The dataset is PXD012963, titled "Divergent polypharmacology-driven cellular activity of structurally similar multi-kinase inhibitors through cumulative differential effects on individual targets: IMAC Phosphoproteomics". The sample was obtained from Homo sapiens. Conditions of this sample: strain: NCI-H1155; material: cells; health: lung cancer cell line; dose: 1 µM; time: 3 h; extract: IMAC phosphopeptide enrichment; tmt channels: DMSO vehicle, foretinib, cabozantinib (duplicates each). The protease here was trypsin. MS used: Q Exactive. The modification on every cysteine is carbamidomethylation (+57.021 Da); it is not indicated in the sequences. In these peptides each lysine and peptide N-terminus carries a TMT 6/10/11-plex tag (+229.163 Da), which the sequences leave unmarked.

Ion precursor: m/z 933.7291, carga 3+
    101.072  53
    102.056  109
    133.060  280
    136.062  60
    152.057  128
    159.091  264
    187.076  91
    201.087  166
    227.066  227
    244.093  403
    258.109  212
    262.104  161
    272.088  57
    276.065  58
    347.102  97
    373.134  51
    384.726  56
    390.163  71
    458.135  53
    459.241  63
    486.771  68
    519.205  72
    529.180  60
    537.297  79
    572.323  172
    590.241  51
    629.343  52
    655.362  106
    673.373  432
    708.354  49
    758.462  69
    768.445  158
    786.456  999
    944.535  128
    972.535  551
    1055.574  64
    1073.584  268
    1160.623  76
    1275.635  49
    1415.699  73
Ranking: {"DNLTLWT[+79.9663]S[+79.9663]DMQGDGEEQNK": 0.90}
Modifications: phosphorylation on T7 and phosphorylation on S8
Molecular formula: C105[13C]8H179N27[15N]2O47P2S
Precursor error: -9.2 ppm
Share of listed intensity explained: 54%
Bond coverage: 5 of 18
Protein match: 14-3-3 protein epsilon (YWHAE, P62258)
Organism: Homo sapiens
Measured neutral mass: 2798.165 Da
Stretches of unproven order: D1-N2, T7-K19
Annotated peaks: 101.072 immonium Q, 102.056 immonium E, 159.091 immonium W, 258.109 internal-EQ, 459.241 b2, 572.323 b3, 655.362 b4-H2O, 673.373 b4, 758.462 a5, 768.445 b5-H2O, 786.456 b5, 944.535 a6, 972.535 b6, 1055.574 b7-H3PO4